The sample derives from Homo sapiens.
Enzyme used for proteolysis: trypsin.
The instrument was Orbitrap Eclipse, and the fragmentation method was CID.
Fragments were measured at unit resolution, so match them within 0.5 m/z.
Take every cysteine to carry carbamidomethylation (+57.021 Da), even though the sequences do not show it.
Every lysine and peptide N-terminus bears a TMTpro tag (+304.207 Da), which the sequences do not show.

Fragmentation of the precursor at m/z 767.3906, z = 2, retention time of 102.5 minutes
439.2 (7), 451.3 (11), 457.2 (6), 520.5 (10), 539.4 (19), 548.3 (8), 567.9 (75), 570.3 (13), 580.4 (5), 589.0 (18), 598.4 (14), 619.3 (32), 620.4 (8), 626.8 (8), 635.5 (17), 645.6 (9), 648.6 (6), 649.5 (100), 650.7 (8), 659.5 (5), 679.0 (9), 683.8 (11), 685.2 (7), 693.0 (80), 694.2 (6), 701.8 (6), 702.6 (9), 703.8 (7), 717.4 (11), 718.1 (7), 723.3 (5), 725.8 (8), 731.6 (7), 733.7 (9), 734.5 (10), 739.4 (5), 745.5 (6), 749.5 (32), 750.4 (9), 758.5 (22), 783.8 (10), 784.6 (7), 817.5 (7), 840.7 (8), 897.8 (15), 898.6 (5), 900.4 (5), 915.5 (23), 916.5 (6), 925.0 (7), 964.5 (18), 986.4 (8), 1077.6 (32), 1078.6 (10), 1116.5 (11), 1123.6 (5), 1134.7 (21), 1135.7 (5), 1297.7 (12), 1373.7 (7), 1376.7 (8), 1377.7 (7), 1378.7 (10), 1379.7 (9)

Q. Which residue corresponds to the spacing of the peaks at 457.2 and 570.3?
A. Observed 113.1, residue mass 113.1, matched to leucine or isoleucine (L/I).

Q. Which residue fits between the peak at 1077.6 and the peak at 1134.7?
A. The match is glycine (G): gap 57.1, residue mass 57.0.

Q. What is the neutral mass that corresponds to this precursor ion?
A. First m/z − 1.00728, then × 2: 1532.767 Da.

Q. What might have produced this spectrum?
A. GWAPTFLGYSM
Match probability: 99%

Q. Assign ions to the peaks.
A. 439.2 = y4-H2O, 457.2 = y4, 520.5 = a2, 548.3 = b2, 570.3 = y5, 619.3 = b3, 620.4 = b3 13C, 717.4 = y6, 758.5 = p-H2O(2+), 817.5 = b5, 915.5 = y8, 916.5 = y8 13C, 964.5 = b6, 986.4 = y9, 1077.6 = b7, 1078.6 = b7 13C, 1134.7 = b8, 1135.7 = b8 13C, 1297.7 = b9

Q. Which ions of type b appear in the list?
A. b2, b3, b5, b6, b7, b8 and b9.

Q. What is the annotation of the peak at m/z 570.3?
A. The signal at m/z 570.3 is annotated y5: the last 5 residues (LGYSM), charge 1+.